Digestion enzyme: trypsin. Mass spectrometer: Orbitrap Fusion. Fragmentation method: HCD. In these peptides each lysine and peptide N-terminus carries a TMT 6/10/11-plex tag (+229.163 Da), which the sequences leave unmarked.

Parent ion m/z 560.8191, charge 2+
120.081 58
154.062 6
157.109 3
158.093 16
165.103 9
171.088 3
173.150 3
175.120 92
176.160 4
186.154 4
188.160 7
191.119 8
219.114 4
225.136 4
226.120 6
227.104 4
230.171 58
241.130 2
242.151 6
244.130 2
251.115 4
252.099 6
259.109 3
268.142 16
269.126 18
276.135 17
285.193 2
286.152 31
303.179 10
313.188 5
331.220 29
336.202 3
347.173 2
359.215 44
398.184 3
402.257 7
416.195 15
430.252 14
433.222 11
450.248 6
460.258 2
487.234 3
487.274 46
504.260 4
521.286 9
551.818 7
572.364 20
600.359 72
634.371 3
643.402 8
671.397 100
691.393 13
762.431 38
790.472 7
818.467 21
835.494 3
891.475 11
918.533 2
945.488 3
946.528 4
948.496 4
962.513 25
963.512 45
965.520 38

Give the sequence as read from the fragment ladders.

For precursor m/z 560.8191 and charge 2+: neutral mass 1119.624 Da.

Start at 19.018 (water plus a proton) and follow the y series from the C-terminus:
y1 175.120: +156.102 = R
y2 303.179: +128.059 = Q
y3 450.248: +147.069 = F
y4 521.286: +71.038 = A
y5 634.371: +113.085 = L/I
y6 691.393: +57.022 = G
y7 762.431: +71.038 = A
Subtract the last y ion from the whole peptide (MH+): 358.20 = E with the terminal +229.16

b-ion ladder, read starting at the N-terminus, from a single proton (1.007):
b1 359.215: +358.208 = E with the terminal +229.16
b2 430.252: +71.037 = A
b3 487.274: +57.022 = G
b4 600.359: +113.085 = L/I
b5 671.397: +71.038 = A
b6 818.467: +147.070 = F
b7 946.528: +128.061 = Q
Beyond the last b ion, up to the whole peptide (MH+, less water): 156.09 = R

The match is the peptide EAGLAFQR. Its calculated mass is 1119.624 Da. The masses do not tell L from I, so that choice is not read from the ladders.

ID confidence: very high, 99%
Identified fragments:
120.081,F immonium
157.109,y1-H2O
158.093,y1-NH3
175.120,y1
191.119,AF-CO internal
219.114,AF internal
230.171,tag ion
242.151,AGL internal
276.135,FQ internal
286.152,y2-NH3
303.179,y2
313.188,AGLA internal
331.220,a1
347.173,AFQ internal
359.215,b1
402.257,a2
430.252,b2
433.222,y3-NH3
450.248,y3
460.258,LAFQ internal
487.274,b3
504.260,y4-NH3
521.286,y4
551.818,precursor-H2O++
572.364,a4
600.359,b4
634.371,y5
643.402,a5
671.397,b5
691.393,y6
762.431,y7
790.472,a6
818.467,b6
918.533,a7
946.528,b7